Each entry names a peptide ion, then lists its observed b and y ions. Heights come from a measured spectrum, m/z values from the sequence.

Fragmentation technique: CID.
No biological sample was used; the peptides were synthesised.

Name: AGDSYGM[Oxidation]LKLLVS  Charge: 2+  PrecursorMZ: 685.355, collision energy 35
[205.12,24](y2)  [244.09,20](b3)  [318.20,11](y3)  [331.12,14](b4)  [410.25,7](y7++)  [431.29,13](y4)
[438.76,5](y8++)  [470.22,7](b9++)  [494.19,33](b5)  [520.30,7](y9++)  [526.76,39](b10++)  [551.21,47](b6)
[559.38,51](y5)  [563.81,8](y10++)  [583.30,293](b11++)  [621.33,7](y11++)  [632.83,999](b12++)  [649.84,19](y12++)
[672.47,27](y6)  [698.24,26](b7)  [811.33,131](b8)  [819.50,19](y7)  [876.52,70](y8)  [939.42,71](b9)
[1039.59,19](y9)  [1052.51,73](b10)  [1126.62,85](y10)  [1165.59,266](b11)  [1241.64,3](y11)  [1264.66,6](b12)

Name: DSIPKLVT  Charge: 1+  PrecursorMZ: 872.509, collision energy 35
[316.15,3](b3)  [332.22,2](y3)  [413.20,9](b4)  [460.31,12](y4)  [541.30,39](b5)  [557.37,999](y5)
[654.38,481](b6)  [670.45,33](y6)  [753.45,841](b7)  [757.48,225](y7)

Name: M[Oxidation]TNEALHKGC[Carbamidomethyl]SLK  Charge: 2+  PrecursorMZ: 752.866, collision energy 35
[249.09,66](b2)  [260.20,35](y2)  [347.23,69](y3)  [363.13,21](b3)  [407.18,16](b7++)  [471.23,10](b8++)
[492.18,81](b4)  [499.74,12](b9++)  [507.26,133](y4)  [507.28,133](y9++)  [563.21,125](b5)  [564.28,820](y5)
[571.80,57](y10++)  [579.76,12](b10++)  [623.27,100](b11++)  [628.82,136](y11++)  [676.30,227](b6)  [679.35,223](y12++)
[679.81,223](b12++)  [692.38,578](y6)  [813.36,371](b7)  [829.43,999](y7)  [941.45,190](b8)  [942.52,585](y8)
[998.47,48](b9)  [1013.56,494](y9)  [1142.60,125](y10)  [1158.50,86](b10)  [1245.54,8](b11)  [1256.64,79](y11)
[1357.69,20](y12)  [1358.62,38](b12)

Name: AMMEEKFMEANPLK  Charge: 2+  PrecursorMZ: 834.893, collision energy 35
[260.20,15](y2)  [334.13,17](b3)  [357.25,309](y3)  [434.19,5](b7++)  [463.17,63](b4)  [471.29,156](y4)
[475.24,2](y8++)  [499.71,35](b8++)  [539.29,28](y9++)  [542.33,345](y5)  [564.23,31](b9++)  [592.21,118](b5)
[599.75,14](b10++)  [603.81,68](y10++)  [656.77,48](b11++)  [668.33,67](y11++)  [671.37,271](y6)  [705.30,52](b12++)
[720.31,102](b6)  [733.85,520](y12++)  [761.84,9](b13++)  [799.37,102](y13++)  [802.41,949](y7)  [867.37,216](b7)
[949.48,999](y8)  [998.41,174](b8)  [1077.58,471](y9)  [1127.46,260](b9)  [1198.49,139](b10)  [1206.62,314](y10)
[1312.54,303](b11)  [1335.66,145](y11)  [1409.59,10](b12)  [1466.70,67](y12)  [1522.67,90](b13)

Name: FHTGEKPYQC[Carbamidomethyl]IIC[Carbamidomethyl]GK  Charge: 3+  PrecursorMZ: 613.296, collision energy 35
[182.59,1](y3++)  [193.59,1](b3++)  [204.13,11](y2)  [222.11,3](b4++)  [239.13,13](y4++)  [285.13,432](b2)
[295.67,1](y5++)  [364.16,46](y3)  [375.69,7](y6++)  [386.18,43](b3)  [399.20,5](b7++)  [439.71,14](y7++)
[443.20,5](b4)  [477.25,59](y4)  [480.73,49](b8++)  [521.25,7](y8++)  [569.77,48](y9++)  [572.25,21](b5)
[590.33,37](y5)  [624.78,7](b10++)  [633.82,82](y10++)  [681.32,25](b11++)  [698.34,12](y11++)  [700.34,13](b6)
[726.85,478](y12++)  [737.86,10](b12++)  [750.36,70](y6)  [777.38,999](y13++)  [797.39,10](b7)  [817.88,13](b13++)
[845.91,8](y14++)  [846.39,38](b14++)  [878.42,67](y7)  [960.46,12](b8)  [1041.49,8](y8)  [1088.52,3](b9)
[1138.54,69](y9)  [1248.55,1](b10)  [1266.63,2](y10)  [1361.63,1](b11)

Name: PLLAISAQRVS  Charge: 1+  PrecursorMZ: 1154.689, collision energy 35
[324.23,9](b3)  [361.22,5](y3)  [395.27,85](b4)  [489.28,14](y4)  [508.35,90](b5)  [560.32,36](y5)
[595.38,40](b6)  [647.35,32](y6)  [666.42,46](b7)  [760.43,22](y7)  [794.48,79](b8)  [831.47,36](y8)
[944.55,29](y9)  [950.58,999](b9)  [1049.65,624](b10)  [1057.64,19](y10)

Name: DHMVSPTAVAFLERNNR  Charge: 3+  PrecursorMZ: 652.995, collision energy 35
[202.11,1](y3++)  [242.10,1](b4++)  [253.09,194](b2)  [280.16,16](y4++)  [285.62,1](b5++)  [289.16,3](y2)
[344.68,1](y5++)  [384.13,163](b3)  [401.22,3](y6++)  [403.20,4](y3)  [420.19,2](b8++)  [469.72,3](b9++)
[483.20,58](b4)  [505.24,3](b10++)  [510.27,5](y8++)  [559.31,20](y4)  [570.23,18](b5)  [595.33,7](y10++)
[635.32,81](b12++)  [645.85,11](y11++)  [667.29,1](b6)  [688.35,2](y5)  [694.38,173](y12++)  [737.89,588](y13++)
[768.33,5](b7)  [777.89,2](b14++)  [787.43,858](y14++)  [801.43,3](y6)  [834.91,6](b15++)  [839.37,4](b8)
[852.95,999](y15++)  [891.93,6](b16++)  [938.44,3](b9)  [948.50,2](y7)  [1009.48,3](b10)  [1019.54,1](y8)
[1118.61,1](y9)  [1156.55,1](b11)  [1398.67,3](b13)

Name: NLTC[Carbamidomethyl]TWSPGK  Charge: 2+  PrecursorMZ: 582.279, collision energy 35
[204.13,17](y2)  [228.13,207](b2)  [287.65,4](y5++)  [301.19,329](y3)  [329.18,86](b3)  [338.18,7](y6++)
[388.22,301](y4)  [418.19,22](y7++)  [468.72,155](y8++)  [489.21,43](b4)  [525.26,106](y9++)  [590.26,28](b5)
[675.35,137](y6)  [776.34,131](b6)  [835.38,377](y7)  [863.37,164](b7)  [936.42,999](y8)  [960.42,11](b8)
[1017.45,25](b9)  [1049.51,6](y9)

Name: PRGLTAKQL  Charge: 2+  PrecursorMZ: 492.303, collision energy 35
[132.10,1](y1)  [230.15,1](y4++)  [254.16,37](b2)  [260.16,113](y2)  [263.16,1](b5++)  [280.67,1](y5++)
[298.68,1](b6++)  [311.18,7](b3)  [337.22,1](y6++)  [362.73,127](b7++)  [388.26,46](y3)  [424.27,43](b4)
[426.76,948](b8++)  [443.78,13](y8++)  [459.29,25](y4)  [525.31,53](b5)  [560.34,15](y5)  [596.35,233](b6)
[673.42,3](y6)  [724.45,999](b7)  [730.45,21](y7)  [852.51,5](b8)  [886.55,2](y8)

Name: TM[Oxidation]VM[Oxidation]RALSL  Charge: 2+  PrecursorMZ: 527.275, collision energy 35
[219.13,484](y2)  [249.09,130](b2)  [280.18,1](y5++)  [326.15,10](b5++)  [332.22,50](y3)  [348.16,84](b3)
[353.70,12](y6++)  [361.67,138](b6++)  [403.23,36](y7++)  [403.26,36](y4)  [418.21,391](b7++)  [461.73,794](b8++)
[476.75,8](y8++)  [495.19,344](b4)  [559.36,103](y5)  [651.30,49](b5)  [706.39,115](y6)  [722.33,189](b6)
[805.46,331](y7)  [835.42,999](b7)  [922.45,61](b8)  [952.50,5](y8)

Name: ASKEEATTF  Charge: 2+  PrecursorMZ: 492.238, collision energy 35
[159.08,43](b2)  [166.09,498](y1)  [208.61,1](b4++)  [267.13,704](y2)  [273.13,1](b5++)  [287.17,48](b3)
[308.65,4](b6++)  [359.17,11](b7++)  [368.18,248](y3)  [409.70,259](b8++)  [413.20,24](y7++)  [416.21,72](b4)
[439.22,271](y4)  [456.72,48](y8++)  [545.26,523](b5)  [568.26,47](y5)  [616.29,479](b6)  [697.30,83](y6)
[717.34,739](b7)  [818.39,999](b8)  [825.40,230](y7)  [912.43,28](y8)

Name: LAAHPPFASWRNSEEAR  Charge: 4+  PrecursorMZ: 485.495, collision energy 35
[175.12,7](y1)  [185.13,44](b2)  [188.10,1](y3++)  [197.12,1](b4++)  [245.64,3](b5++)  [246.16,38](y2)
[256.17,3](b3)  [287.81,2](y7+++)  [294.17,7](b6++)  [296.14,2](y5++)  [367.70,19](b7++)  [375.20,19](y3)
[378.85,15](y9+++)  [393.22,46](b4)  [402.53,16](y10+++)  [403.22,22](b8++)  [412.22,5](b11+++)  [431.21,9](y7++)
[446.74,11](b9++)  [450.24,10](b12+++)  [451.55,8](y11+++)  [479.25,32](b13+++)  [504.24,7](y4)  [516.25,396](y13+++)
[522.26,10](b14+++)  [524.25,32](y8++)  [539.78,5](b10++)  [565.27,14](b15+++)  [567.77,112](y9++)  [587.33,19](b6)
[588.95,10](b16+++)  [603.29,180](y10++)  [609.30,999](y16+++)  [617.83,3](b11++)  [674.85,3](b12++)  [676.82,12](y11++)
[705.32,3](y6)  [718.37,6](b13++)  [725.35,27](y12++)  [734.40,20](b7)  [773.87,346](y13++)  [782.89,16](b14++)
[805.44,10](b8)  [842.40,2](y14++)  [847.41,1](b15++)  [861.42,1](y7)  [882.93,1](b16++)  [892.47,2](b9)